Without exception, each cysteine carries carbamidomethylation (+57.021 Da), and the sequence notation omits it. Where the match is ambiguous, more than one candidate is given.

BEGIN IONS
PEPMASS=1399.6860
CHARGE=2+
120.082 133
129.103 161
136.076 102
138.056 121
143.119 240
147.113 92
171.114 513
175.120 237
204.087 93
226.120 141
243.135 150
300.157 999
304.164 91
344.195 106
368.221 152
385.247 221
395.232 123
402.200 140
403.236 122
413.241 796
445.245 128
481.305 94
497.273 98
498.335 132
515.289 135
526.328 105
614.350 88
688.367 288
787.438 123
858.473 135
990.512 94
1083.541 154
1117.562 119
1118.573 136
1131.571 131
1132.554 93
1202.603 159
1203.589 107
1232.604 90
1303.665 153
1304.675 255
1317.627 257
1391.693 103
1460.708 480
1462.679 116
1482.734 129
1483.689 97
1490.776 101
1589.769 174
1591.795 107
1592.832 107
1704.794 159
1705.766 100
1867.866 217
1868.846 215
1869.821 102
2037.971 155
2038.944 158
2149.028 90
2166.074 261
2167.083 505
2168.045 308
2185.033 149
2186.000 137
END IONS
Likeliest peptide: TTQALVFGIYDEPMTGGQCNLVVER
Assignment confidence: 99%
Modified residues: only the fixed ones; Mass error: +5.7 ppm; Share of listed intensity explained: 26%; Bonds covered: 13 of 24; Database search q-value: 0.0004; Species: Arabidopsis thaliana; Observed mass: 2797.357 Da
Peaks accounted for:
immonium F 120.082
immonium Y 136.076
y1 175.120
y2 304.164
b4 402.200
y3 403.236
b5-18 497.273
b5 515.289
b6 614.350
y10 1131.571
y11 1232.604
y13 1460.708
y14 1589.769
y15 1704.794
y16 1867.866
y18 2037.971
y19-17 2168.045
y19 2185.033

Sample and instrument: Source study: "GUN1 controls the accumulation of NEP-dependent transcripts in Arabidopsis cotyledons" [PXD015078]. The sample was taken from Arabidopsis thaliana. Recorded for this sample: strain: Col-0; genotype: wild type; material: seedlings (cotyledons); treatment: none (no lincomycin); time: 6 days after sowing; extract: soluble protein fraction. The protein sample was treated with trypsin for digestion. The instrument was Q Exactive.